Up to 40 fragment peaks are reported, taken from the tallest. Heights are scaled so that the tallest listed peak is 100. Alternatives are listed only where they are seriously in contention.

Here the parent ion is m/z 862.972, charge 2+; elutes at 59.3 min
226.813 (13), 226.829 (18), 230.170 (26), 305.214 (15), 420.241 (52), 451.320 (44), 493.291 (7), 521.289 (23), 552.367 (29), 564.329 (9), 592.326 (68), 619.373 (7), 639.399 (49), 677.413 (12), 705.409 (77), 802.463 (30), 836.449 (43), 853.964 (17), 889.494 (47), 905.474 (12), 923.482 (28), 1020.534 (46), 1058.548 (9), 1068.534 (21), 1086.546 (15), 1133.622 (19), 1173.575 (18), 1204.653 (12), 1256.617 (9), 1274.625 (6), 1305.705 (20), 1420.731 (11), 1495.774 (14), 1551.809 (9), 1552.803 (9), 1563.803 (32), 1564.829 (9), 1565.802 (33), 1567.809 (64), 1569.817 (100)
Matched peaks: 305.214: tag ion, 420.241: b1, 451.320: y1, 493.291: a2, 521.289: b2, 552.367: y2, 564.329: a3, 592.326: b3, 639.399: y3, 677.413: a4, 705.409: b4, 802.463: y4, 836.449: b5, 853.964: precursor-H2O(2+), 889.494: y5, 905.474: b6-H2O, 923.482: b6, 1020.534: y6, 1058.548: a7, 1068.534: b7-H2O, 1086.546: b7, 1133.622: y7, 1173.575: b8, 1204.653: y8, 1256.617: b9-H2O, 1274.625: b9, 1305.705: y9
Best candidate: [TMTpro]-DTAIMSYSTK[TMTpro], 99%
Explained intensity: 68% | Measured neutral mass: 1723.929 Da

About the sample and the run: Proteins were proteolysed with trypsin. Instrument | Orbitrap Fusion Lumos.